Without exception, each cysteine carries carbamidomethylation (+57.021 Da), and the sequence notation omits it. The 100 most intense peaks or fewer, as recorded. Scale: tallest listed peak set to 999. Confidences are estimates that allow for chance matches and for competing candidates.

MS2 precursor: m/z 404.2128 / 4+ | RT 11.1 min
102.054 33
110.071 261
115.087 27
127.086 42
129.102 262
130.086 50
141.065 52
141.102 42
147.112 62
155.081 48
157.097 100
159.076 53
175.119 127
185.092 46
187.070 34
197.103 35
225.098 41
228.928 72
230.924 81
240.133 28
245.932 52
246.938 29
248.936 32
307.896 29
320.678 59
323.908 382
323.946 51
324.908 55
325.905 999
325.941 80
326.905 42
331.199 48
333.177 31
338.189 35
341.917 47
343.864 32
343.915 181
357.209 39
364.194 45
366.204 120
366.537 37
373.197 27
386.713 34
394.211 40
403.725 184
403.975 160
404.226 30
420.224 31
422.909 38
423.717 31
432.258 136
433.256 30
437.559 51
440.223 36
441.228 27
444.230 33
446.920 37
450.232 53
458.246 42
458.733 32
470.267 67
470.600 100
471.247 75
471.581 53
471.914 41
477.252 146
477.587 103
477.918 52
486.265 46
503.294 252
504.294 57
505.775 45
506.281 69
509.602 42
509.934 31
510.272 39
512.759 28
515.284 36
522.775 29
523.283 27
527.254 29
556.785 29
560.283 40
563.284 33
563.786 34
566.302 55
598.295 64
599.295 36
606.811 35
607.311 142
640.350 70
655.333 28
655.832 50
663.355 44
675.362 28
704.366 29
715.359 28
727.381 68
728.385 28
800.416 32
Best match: SPGPRPSAHSHAGSLR
Probability: 99%
Other candidates: none in contention
Mods: none
Theoretical neutral mass: 1612.8182 Da
Error: +2.4 ppm
Backbone bonds with an ion: 9 of 15
Observed mass: 1612.822 Da
Peak identities: [(110.071, "Imm-H"), (157.097, "a2"), (175.119, "y1"), (185.092, "b2"), (320.678, "y6++"), (364.194, "y7++"), (423.717, "y8-H2O++"), (432.258, "y4"), (444.230, "b9++"), (458.246, "y13+++"), (477.252, "y14+++"), (477.587, "y14+++ M+1"), (477.918, "y14+++ M+2"), (486.265, "y5-NH3"), (503.294, "y5"), (504.294, "y5 M+1"), (509.602, "y15+++"), (509.934, "y15+++ M+1"), (510.272, "y15+++ M+2"), (560.283, "y11++"), (640.350, "y6"), (727.381, "y7"), (728.385, "y7 M+1")]

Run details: Sample details: run type: standard. Fragmented using HCD. Origin: chemical peptide synthesis.